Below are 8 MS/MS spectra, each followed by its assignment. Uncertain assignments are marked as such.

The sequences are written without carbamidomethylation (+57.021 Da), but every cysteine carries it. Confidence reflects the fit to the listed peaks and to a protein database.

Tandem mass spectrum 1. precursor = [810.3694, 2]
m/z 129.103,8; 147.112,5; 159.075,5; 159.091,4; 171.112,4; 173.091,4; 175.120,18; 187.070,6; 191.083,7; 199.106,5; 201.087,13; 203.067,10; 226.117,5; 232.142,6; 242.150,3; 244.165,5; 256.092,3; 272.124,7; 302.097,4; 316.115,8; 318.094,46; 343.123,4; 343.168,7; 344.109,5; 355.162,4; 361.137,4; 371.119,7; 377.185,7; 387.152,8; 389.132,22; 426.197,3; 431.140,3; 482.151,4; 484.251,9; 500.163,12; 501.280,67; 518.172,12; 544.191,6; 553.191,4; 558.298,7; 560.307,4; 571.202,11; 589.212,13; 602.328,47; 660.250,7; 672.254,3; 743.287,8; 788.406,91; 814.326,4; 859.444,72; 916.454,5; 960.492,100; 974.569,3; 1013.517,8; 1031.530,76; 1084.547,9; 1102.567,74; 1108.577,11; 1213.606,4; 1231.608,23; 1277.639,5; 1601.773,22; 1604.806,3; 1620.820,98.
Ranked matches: {"SDDAEAATAWTPATGR": "99%"}
Peak assignments:
m/z 129.103,8 [?]; 147.112,5 [?]; 159.075,5 [internal TG]; 159.091,4 [imm. W]; 171.112,4 [internal TP-CO]; 173.091,4 [internal AT]; 175.120,18 [y1]; 187.070,6 [internal DA]; 191.083,7 [?]; 199.106,5 [internal TP]; 201.087,13 [internal AE]; 203.067,10 [b2]; 226.117,5 [?]; 232.142,6 [y2]; 242.150,3 [?]; 244.165,5 [?]; 256.092,3 [?]; 272.124,7 [internal AEA]; 302.097,4 [internal DDA]; 316.115,8 [internal DAE]; 318.094,46 [b3]; 343.123,4 [?]; 343.168,7 [?]; 344.109,5 [?]; 355.162,4 [?]; 361.137,4 [a4]; 371.119,7 [b4-H2O]; 377.185,7 [?]; 387.152,8 [internal DAEA]; 389.132,22 [b4]; 426.197,3 [?]; 431.140,3 [internal DDAE]; 482.151,4 [?]; 484.251,9 [y5-NH3]; 500.163,12 [b5-H2O]; 501.280,67 [y5]; 518.172,12 [b5]; 544.191,6 [?]; 553.191,4 [?]; 558.298,7 [?]; 560.307,4 [?]; 571.202,11 [b6-H2O]; 589.212,13 [b6]; 602.328,47 [y6]; 660.250,7 [b7]; 672.254,3 [?]; 743.287,8 [b8-H2O]; 788.406,91 [y7]; 814.326,4 [b9-H2O]; 859.444,72 [y8]; 916.454,5 [?]; 960.492,100 [y9]; 974.569,3 [?]; 1013.517,8 [y10-H2O]; 1031.530,76 [y10]; 1084.547,9 [y11-H2O]; 1102.567,74 [y11]; 1108.577,11 [?]; 1213.606,4 [y12-H2O]; 1231.608,23 [y12]; 1277.639,5 [?]; 1601.773,22 [?]; 1604.806,3 [?]; 1620.820,98 [?].

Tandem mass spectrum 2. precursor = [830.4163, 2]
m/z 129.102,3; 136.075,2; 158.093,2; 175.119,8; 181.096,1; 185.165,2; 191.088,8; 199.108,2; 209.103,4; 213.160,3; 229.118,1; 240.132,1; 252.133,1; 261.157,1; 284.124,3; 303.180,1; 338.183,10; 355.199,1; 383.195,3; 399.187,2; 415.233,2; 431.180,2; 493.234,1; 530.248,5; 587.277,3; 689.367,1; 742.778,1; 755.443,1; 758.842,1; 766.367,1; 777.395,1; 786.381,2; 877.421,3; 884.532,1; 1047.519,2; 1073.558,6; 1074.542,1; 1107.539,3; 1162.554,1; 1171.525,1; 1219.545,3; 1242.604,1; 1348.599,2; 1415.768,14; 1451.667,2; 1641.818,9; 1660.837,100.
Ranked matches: {"[Acetyl]-SDSVRPGVSVSESGVR": "90%"}
Peak assignments:
m/z 129.102,3 [?]; 136.075,2 [?]; 158.093,2 [y1-NH3]; 175.119,8 [y1]; 181.096,1 [?]; 185.165,2 [?]; 191.088,8 [?]; 199.108,2 [?]; 209.103,4 [?]; 213.160,3 [?]; 229.118,1 [?]; 240.132,1 [?]; 252.133,1 [?]; 261.157,1 [?]; 284.124,3 [?]; 303.180,1 [?]; 338.183,10 [?]; 355.199,1 [?]; 383.195,3 [?]; 399.187,2 [?]; 415.233,2 [?]; 431.180,2 [b4]; 493.234,1 [?]; 530.248,5 [?]; 587.277,3 [b5]; 689.367,1 [?]; 742.778,1 [?]; 755.443,1 [?]; 758.842,1 [?]; 766.367,1 [?]; 777.395,1 [?]; 786.381,2 [?]; 877.421,3 [?]; 884.532,1 [?]; 1047.519,2 [?]; 1073.558,6 [y11]; 1074.542,1 [?]; 1107.539,3 [?]; 1162.554,1 [?]; 1171.525,1 [?]; 1219.545,3 [?]; 1242.604,1 [b12]; 1348.599,2 [?]; 1415.768,14 [y14]; 1451.667,2 [?]; 1641.818,9 [?]; 1660.837,100 [?].

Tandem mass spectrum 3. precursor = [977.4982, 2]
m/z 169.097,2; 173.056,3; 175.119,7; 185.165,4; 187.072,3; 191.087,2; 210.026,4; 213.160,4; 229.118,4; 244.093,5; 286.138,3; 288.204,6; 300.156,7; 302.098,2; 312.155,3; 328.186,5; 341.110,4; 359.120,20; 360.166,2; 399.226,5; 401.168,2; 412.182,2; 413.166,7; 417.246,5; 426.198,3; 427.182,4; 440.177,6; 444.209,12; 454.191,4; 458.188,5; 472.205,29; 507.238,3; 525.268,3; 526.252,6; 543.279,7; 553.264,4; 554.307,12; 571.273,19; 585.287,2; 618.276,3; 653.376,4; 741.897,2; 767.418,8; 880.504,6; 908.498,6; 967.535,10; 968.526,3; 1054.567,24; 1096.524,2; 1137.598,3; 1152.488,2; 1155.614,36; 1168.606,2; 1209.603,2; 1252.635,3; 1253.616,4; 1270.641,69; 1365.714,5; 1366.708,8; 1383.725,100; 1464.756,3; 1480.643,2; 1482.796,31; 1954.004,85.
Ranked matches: {"GDADLVIDTSSLNVHELR": "99%"}
Peak assignments:
m/z 169.097,2 [?]; 173.056,3 [b2]; 175.119,7 [y1]; 185.165,4 [internal LV-CO]; 187.072,3 [internal DA]; 191.087,2 [?]; 210.026,4 [?]; 213.160,4 [internal LV]; 229.118,4 [internal DL]; 244.093,5 [b3]; 286.138,3 [?]; 288.204,6 [y2]; 300.156,7 [internal ADL]; 302.098,2 [internal DAD]; 312.155,3 [?]; 328.186,5 [internal DLV]; 341.110,4 [b4-H2O]; 359.120,20 [b4]; 360.166,2 [?]; 399.226,5 [internal ADLV]; 401.168,2 [?]; 412.182,2 [?]; 413.166,7 [?]; 417.246,5 [y3]; 426.198,3 [?]; 427.182,4 [?]; 440.177,6 [?]; 444.209,12 [a5]; 454.191,4 [b5-H2O]; 458.188,5 [?]; 472.205,29 [b5]; 507.238,3 [?]; 525.268,3 [?]; 526.252,6 [?]; 543.279,7 [a6]; 553.264,4 [b6-H2O]; 554.307,12 [y4]; 571.273,19 [b6]; 585.287,2 [?]; 618.276,3 [?]; 653.376,4 [y5]; 741.897,2 [y13 2+]; 767.418,8 [y6]; 880.504,6 [y7]; 908.498,6 [?]; 967.535,10 [y8]; 968.526,3 [?]; 1054.567,24 [y9]; 1096.524,2 [?]; 1137.598,3 [y10-H2O]; 1152.488,2 [?]; 1155.614,36 [y10]; 1168.606,2 [?]; 1209.603,2 [?]; 1252.635,3 [y11-H2O]; 1253.616,4 [y11-NH3]; 1270.641,69 [y11]; 1365.714,5 [y12-H2O]; 1366.708,8 [y12-NH3]; 1383.725,100 [y12]; 1464.756,3 [?]; 1480.643,2 [?]; 1482.796,31 [y13]; 1954.004,85 [p].

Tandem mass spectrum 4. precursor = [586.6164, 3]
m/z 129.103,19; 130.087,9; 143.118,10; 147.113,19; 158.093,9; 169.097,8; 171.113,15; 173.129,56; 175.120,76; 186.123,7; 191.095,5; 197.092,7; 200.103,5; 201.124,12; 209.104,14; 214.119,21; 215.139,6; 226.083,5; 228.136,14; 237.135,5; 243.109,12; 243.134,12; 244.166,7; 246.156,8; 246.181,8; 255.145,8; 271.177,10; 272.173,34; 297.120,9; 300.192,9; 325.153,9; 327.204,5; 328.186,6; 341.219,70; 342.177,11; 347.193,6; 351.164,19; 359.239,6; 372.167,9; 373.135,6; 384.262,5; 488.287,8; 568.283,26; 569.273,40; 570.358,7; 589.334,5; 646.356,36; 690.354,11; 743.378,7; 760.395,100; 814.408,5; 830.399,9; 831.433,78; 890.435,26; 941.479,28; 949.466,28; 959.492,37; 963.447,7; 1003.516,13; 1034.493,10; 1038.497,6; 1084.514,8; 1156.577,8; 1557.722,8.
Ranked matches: {"SLDEGAVHPWSHGHTK": "60%"}
Peak assignments:
m/z 129.103,19 [y1-H2O]; 130.087,9 [y1-NH3]; 143.118,10 [?]; 147.113,19 [y1]; 158.093,9 [?]; 169.097,8 [?]; 171.113,15 [?]; 173.129,56 [a2]; 175.120,76 [?]; 186.123,7 [?]; 191.095,5 [?]; 197.092,7 [?]; 200.103,5 [?]; 201.124,12 [b2]; 209.104,14 [?]; 214.119,21 [?]; 215.139,6 [?]; 226.083,5 [?]; 228.136,14 [?]; 237.135,5 [?]; 243.109,12 [?]; 243.134,12 [?]; 244.166,7 [?]; 246.156,8 [?]; 246.181,8 [?]; 255.145,8 [?]; 271.177,10 [?]; 272.173,34 [?]; 297.120,9 [?]; 300.192,9 [?]; 325.153,9 [y6-NH3 2+]; 327.204,5 [?]; 328.186,6 [?]; 341.219,70 [?]; 342.177,11 [?]; 347.193,6 [?]; 351.164,19 [?]; 359.239,6 [?]; 372.167,9 [?]; 373.135,6 [?]; 384.262,5 [?]; 488.287,8 [?]; 568.283,26 [?]; 569.273,40 [?]; 570.358,7 [?]; 589.334,5 [?]; 646.356,36 [?]; 690.354,11 [?]; 743.378,7 [?]; 760.395,100 [?]; 814.408,5 [?]; 830.399,9 [?]; 831.433,78 [?]; 890.435,26 [?]; 941.479,28 [?]; 949.466,28 [y8]; 959.492,37 [?]; 963.447,7 [?]; 1003.516,13 [?]; 1034.493,10 [?]; 1038.497,6 [?]; 1084.514,8 [?]; 1156.577,8 [?]; 1557.722,8 [y14].

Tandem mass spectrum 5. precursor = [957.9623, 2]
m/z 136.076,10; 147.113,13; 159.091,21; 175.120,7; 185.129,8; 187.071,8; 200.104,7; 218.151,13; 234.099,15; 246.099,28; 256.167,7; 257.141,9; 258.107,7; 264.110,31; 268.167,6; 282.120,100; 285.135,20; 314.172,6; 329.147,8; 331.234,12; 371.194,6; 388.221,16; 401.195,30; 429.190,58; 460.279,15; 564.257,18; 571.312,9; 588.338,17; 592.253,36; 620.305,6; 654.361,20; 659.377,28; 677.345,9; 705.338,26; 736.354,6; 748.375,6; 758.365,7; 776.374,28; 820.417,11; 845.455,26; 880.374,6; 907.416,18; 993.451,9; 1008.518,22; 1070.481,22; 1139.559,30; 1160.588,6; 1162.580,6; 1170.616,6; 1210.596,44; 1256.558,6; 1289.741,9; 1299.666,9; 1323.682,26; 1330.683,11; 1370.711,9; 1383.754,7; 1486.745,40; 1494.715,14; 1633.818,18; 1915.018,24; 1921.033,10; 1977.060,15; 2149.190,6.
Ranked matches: {"GSHFYLAMYWAQELAK": "99%"}
Peak assignments:
m/z 136.076,10 [imm. Y]; 147.113,13 [y1]; 159.091,21 [imm. W]; 175.120,7 [?]; 185.129,8 [internal LA]; 187.071,8 [?]; 200.104,7 [internal AQ]; 218.151,13 [y2]; 234.099,15 [?]; 246.099,28 [?]; 256.167,7 [?]; 257.141,9 [internal HF-CO]; 258.107,7 [internal QE]; 264.110,31 [b3-H2O]; 268.167,6 [?]; 282.120,100 [b3]; 285.135,20 [internal HF]; 314.172,6 [internal ELA]; 329.147,8 [internal AQE]; 331.234,12 [y3]; 371.194,6 [internal QEL]; 388.221,16 [?]; 401.195,30 [a4]; 429.190,58 [b4]; 460.279,15 [y4]; 564.257,18 [a5]; 571.312,9 [y5-NH3]; 588.338,17 [y5]; 592.253,36 [b5]; 620.305,6 [?]; 654.361,20 [?]; 659.377,28 [y6]; 677.345,9 [a6]; 705.338,26 [b6]; 736.354,6 [?]; 748.375,6 [?]; 758.365,7 [b7-H2O]; 776.374,28 [b7]; 820.417,11 [?]; 845.455,26 [y7]; 880.374,6 [?]; 907.416,18 [b8]; 993.451,9 [?]; 1008.518,22 [y8]; 1070.481,22 [b9]; 1139.559,30 [y9]; 1160.588,6 [?]; 1162.580,6 [?]; 1170.616,6 [?]; 1210.596,44 [y10]; 1256.558,6 [b10]; 1289.741,9 [?]; 1299.666,9 [?]; 1323.682,26 [y11]; 1330.683,11 [?]; 1370.711,9 [?]; 1383.754,7 [?]; 1486.745,40 [y12]; 1494.715,14 [?]; 1633.818,18 [y13]; 1915.018,24 [?]; 1921.033,10 [?]; 1977.060,15 [?]; 2149.190,6 [?].

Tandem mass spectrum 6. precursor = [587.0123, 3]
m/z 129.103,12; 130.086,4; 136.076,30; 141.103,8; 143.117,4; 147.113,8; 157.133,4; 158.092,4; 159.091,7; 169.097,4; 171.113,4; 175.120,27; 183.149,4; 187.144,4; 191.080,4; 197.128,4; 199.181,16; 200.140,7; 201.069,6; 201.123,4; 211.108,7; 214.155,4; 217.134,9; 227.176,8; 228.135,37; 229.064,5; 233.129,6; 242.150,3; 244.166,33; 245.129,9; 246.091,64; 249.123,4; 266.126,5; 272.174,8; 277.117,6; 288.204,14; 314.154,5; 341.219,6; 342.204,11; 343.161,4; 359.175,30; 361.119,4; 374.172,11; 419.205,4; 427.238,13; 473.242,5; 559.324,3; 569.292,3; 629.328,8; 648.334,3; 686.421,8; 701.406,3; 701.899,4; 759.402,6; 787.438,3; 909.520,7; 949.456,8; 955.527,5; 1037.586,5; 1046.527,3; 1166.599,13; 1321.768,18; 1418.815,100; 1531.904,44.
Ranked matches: {"VQLPPLRPGDLIGVER": "90%"}
Peak assignments:
m/z 129.103,12 [?]; 130.086,4 [?]; 136.076,30 [?]; 141.103,8 [?]; 143.117,4 [?]; 147.113,8 [?]; 157.133,4 [?]; 158.092,4 [y1-NH3]; 159.091,7 [?]; 169.097,4 [?]; 171.113,4 [?]; 175.120,27 [y1]; 183.149,4 [?]; 187.144,4 [?]; 191.080,4 [?]; 197.128,4 [?]; 199.181,16 [?]; 200.140,7 [a2]; 201.069,6 [?]; 201.123,4 [?]; 211.108,7 [b2-NH3]; 214.155,4 [?]; 217.134,9 [?]; 227.176,8 [?]; 228.135,37 [b2]; 229.064,5 [?]; 233.129,6 [?]; 242.150,3 [?]; 244.166,33 [?]; 245.129,9 [?]; 246.091,64 [?]; 249.123,4 [?]; 266.126,5 [?]; 272.174,8 [?]; 277.117,6 [?]; 288.204,14 [?]; 314.154,5 [?]; 341.219,6 [b3]; 342.204,11 [internal DLI]; 343.161,4 [?]; 359.175,30 [?]; 361.119,4 [?]; 374.172,11 [?]; 419.205,4 [?]; 427.238,13 [?]; 473.242,5 [?]; 559.324,3 [?]; 569.292,3 [?]; 629.328,8 [?]; 648.334,3 [?]; 686.421,8 [y6]; 701.406,3 [y13-NH3 2+]; 701.899,4 [?]; 759.402,6 [?]; 787.438,3 [?]; 909.520,7 [?]; 949.456,8 [?]; 955.527,5 [y9]; 1037.586,5 [?]; 1046.527,3 [?]; 1166.599,13 [?]; 1321.768,18 [y12]; 1418.815,100 [y13]; 1531.904,44 [y14].

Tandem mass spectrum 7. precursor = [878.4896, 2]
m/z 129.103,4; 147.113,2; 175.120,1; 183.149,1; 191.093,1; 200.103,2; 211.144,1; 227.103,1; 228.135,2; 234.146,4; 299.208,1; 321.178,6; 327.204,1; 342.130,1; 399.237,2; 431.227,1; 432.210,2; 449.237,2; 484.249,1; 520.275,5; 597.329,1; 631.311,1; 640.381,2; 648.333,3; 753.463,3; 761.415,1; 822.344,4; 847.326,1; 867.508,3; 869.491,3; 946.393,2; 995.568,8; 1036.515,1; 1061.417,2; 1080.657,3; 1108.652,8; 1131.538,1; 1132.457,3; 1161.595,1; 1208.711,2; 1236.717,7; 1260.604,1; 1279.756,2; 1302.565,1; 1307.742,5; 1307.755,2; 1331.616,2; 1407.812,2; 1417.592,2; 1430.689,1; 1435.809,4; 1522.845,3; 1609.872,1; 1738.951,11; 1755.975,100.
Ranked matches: {"RLELQLNQLQAQSSK": "99%"}
Peak assignments:
m/z 129.103,4 [y1-H2O]; 147.113,2 [y1]; 175.120,1 [?]; 183.149,1 [?]; 191.093,1 [?]; 200.103,2 [?]; 211.144,1 [?]; 227.103,1 [?]; 228.135,2 [?]; 234.146,4 [y2]; 299.208,1 [?]; 321.178,6 [y3]; 327.204,1 [?]; 342.130,1 [?]; 399.237,2 [b3]; 431.227,1 [y4-H2O]; 432.210,2 [y4-NH3]; 449.237,2 [y4]; 484.249,1 [?]; 520.275,5 [y5]; 597.329,1 [?]; 631.311,1 [y6-NH3]; 640.381,2 [b5]; 648.333,3 [y6]; 753.463,3 [b6]; 761.415,1 [y7]; 822.344,4 [?]; 847.326,1 [?]; 867.508,3 [b7]; 869.491,3 [p-H2O 2+]; 946.393,2 [?]; 995.568,8 [b8]; 1036.515,1 [?]; 1061.417,2 [?]; 1080.657,3 [a9]; 1108.652,8 [b9]; 1131.538,1 [?]; 1132.457,3 [?]; 1161.595,1 [?]; 1208.711,2 [a10]; 1236.717,7 [b10]; 1260.604,1 [?]; 1279.756,2 [a11]; 1302.565,1 [?]; 1307.742,5 [b11]; 1307.755,2 [?]; 1331.616,2 [?]; 1407.812,2 [a12]; 1417.592,2 [?]; 1430.689,1 [?]; 1435.809,4 [b12]; 1522.845,3 [b13]; 1609.872,1 [b14]; 1738.951,11 [?]; 1755.975,100 [p].

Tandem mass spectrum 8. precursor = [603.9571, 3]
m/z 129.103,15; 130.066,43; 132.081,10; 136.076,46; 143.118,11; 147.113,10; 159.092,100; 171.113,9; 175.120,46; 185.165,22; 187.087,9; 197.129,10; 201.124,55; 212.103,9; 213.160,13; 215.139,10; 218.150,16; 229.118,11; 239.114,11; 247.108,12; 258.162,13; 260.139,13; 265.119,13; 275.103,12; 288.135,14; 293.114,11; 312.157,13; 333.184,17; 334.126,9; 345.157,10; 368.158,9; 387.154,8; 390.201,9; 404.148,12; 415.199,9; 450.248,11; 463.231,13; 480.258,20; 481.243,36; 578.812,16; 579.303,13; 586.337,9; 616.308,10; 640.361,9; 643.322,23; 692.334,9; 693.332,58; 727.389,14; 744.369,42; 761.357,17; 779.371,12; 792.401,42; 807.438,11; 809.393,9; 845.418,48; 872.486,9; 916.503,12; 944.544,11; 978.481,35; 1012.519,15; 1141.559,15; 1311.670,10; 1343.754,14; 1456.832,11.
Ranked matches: {"HTELPNSWTTYFGTR": "99%"}
Peak assignments:
m/z 129.103,15 [?]; 130.066,43 [?]; 132.081,10 [?]; 136.076,46 [imm. Y]; 143.118,11 [?]; 147.113,10 [?]; 159.092,100 [imm. W]; 171.113,9 [?]; 175.120,46 [y1]; 185.165,22 [?]; 187.087,9 [?]; 197.129,10 [?]; 201.124,55 [?]; 212.103,9 [?]; 213.160,13 [?]; 215.139,10 [?]; 218.150,16 [?]; 229.118,11 [?]; 239.114,11 [b2]; 247.108,12 [?]; 258.162,13 [?]; 260.139,13 [?]; 265.119,13 [?]; 275.103,12 [?]; 288.135,14 [?]; 293.114,11 [?]; 312.157,13 [?]; 333.184,17 [?]; 334.126,9 [?]; 345.157,10 [?]; 368.158,9 [b3]; 387.154,8 [?]; 390.201,9 [?]; 404.148,12 [?]; 415.199,9 [?]; 450.248,11 [?]; 463.231,13 [b4-H2O]; 480.258,20 [y4]; 481.243,36 [b4]; 578.812,16 [?]; 579.303,13 [?]; 586.337,9 [?]; 616.308,10 [?]; 640.361,9 [?]; 643.322,23 [y5]; 692.334,9 [b6]; 693.332,58 [?]; 727.389,14 [?]; 744.369,42 [y6]; 761.357,17 [b7-H2O]; 779.371,12 [b7]; 792.401,42 [?]; 807.438,11 [?]; 809.393,9 [?]; 845.418,48 [y7]; 872.486,9 [?]; 916.503,12 [?]; 944.544,11 [?]; 978.481,35 [?]; 1012.519,15 [?]; 1141.559,15 [?]; 1311.670,10 [?]; 1343.754,14 [?]; 1456.832,11 [?].

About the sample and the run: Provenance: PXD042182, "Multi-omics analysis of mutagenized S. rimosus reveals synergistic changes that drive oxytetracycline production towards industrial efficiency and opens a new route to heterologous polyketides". The sample analysed here came from Streptomyces rimosus subsp. rimosus. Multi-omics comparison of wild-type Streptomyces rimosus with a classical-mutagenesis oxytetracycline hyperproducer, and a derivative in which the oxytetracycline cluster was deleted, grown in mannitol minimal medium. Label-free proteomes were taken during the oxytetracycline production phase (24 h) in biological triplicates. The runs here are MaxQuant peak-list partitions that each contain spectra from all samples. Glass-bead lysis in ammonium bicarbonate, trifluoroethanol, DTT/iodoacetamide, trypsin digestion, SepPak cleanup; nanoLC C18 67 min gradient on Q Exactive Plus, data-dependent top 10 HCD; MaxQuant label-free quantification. Proteolysis: trypsin. Processing: isotope clusters collapsed and converted to charge 1; other peaks left as measured.